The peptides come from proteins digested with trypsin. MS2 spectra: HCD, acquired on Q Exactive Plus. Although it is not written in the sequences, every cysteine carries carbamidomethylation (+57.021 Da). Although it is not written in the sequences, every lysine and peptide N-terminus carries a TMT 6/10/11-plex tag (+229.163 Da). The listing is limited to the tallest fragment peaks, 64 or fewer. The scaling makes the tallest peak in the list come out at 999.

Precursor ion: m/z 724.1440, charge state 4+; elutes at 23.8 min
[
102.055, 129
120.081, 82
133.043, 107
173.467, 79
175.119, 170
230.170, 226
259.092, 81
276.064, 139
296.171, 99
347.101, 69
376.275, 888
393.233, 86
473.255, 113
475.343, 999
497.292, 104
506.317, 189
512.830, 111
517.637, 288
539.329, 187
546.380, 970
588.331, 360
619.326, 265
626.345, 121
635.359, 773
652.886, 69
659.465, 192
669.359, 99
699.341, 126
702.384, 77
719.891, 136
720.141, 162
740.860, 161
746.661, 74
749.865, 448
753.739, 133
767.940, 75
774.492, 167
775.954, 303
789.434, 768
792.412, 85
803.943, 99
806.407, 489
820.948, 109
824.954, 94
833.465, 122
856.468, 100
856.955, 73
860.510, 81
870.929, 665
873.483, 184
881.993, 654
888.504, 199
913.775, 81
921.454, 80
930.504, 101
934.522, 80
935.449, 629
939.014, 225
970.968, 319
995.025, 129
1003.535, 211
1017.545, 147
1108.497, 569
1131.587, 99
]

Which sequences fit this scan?
YLEPGVENPDFVLNKEPYRR
ID confidence: 99%

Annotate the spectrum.
102.055 immonium E
120.081 immonium F
175.119 y1
230.170 tag ion
296.171 y4(2+)
393.233 b1
506.317 b2
517.637 y10(3+)
588.331 y12(3+)
626.345 y13(3+)
635.359 b3
652.886 y8(2+)
669.359 y14(3+)
702.384 y15(3+)
719.891 p-17(4+)
720.141 p-17(4+) iso1
753.739 y17(3+)
775.954 y10(2+)
789.434 b5
824.954 y11-17(2+)
833.465 y11(2+)
860.510 a6
873.483 y12-17(2+)
881.993 y12(2+)
888.504 b6
930.504 y13-17(2+)
939.014 y13(2+)
995.025 y14-17(2+)
1003.535 y14(2+)
1017.545 b7
1131.587 b8

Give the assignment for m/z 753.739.
m/z 753.739 is due to y17(3+), that is, the last 17 residues (PGVENPDFVLNKEPYRR), charge 3+.

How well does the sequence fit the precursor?
The calculated m/z is 724.1458, so the error is -2.4 ppm.

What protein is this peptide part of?
3-isopropylmalate dehydratase (CTHT_0030240, G0S3Q4, Chaetomium thermophilum), residues 592 to 611.

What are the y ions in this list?
y1, y4, y8, y10, y11, y12, y13, y14, y15 and y17.